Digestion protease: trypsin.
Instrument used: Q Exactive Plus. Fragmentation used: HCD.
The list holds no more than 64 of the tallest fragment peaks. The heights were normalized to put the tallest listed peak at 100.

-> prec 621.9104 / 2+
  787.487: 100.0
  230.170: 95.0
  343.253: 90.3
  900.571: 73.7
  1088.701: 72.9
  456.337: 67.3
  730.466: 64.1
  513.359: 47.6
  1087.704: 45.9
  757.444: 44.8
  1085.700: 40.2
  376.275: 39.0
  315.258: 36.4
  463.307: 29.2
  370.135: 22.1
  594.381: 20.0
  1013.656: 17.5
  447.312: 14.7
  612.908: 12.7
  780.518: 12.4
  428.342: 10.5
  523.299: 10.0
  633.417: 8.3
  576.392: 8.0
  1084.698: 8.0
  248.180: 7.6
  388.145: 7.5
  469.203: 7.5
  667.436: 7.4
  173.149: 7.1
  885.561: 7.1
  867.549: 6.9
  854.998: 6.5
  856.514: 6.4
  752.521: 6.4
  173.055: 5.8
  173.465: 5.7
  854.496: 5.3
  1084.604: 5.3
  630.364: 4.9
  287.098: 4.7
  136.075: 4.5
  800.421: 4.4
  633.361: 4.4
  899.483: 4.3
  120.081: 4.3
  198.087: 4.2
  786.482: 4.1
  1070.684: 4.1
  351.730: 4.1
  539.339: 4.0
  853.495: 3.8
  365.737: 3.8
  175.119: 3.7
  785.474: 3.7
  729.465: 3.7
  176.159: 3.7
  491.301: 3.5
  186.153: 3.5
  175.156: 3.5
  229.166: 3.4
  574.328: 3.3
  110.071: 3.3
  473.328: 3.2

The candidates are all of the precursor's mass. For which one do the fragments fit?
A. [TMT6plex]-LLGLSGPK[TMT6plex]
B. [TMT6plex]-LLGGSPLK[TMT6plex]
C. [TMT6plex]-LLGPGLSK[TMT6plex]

[TMT6plex]-LLGPGLSK[TMT6plex], listed as C. The b and y ion matches total 10 for A, 9 for B and 14 for C.

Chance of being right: 99%
Peak labels: 787.487 [y6] | 230.170 [whole tag] | 343.253 [b1] | 900.571 [y7] | 456.337 [b2] | 730.466 [y5] | 513.359 [b3] | 376.275 [y1] | 315.258 [a1] | 463.307 [y2] | 612.908 [parent-H2O²⁺] | 780.518 [b6] | 428.342 [a2] | 633.417 [y4] | 576.392 [y3] | 667.436 [b5] | 867.549 [b7] | 752.521 [a6] | 365.737 [y5²⁺]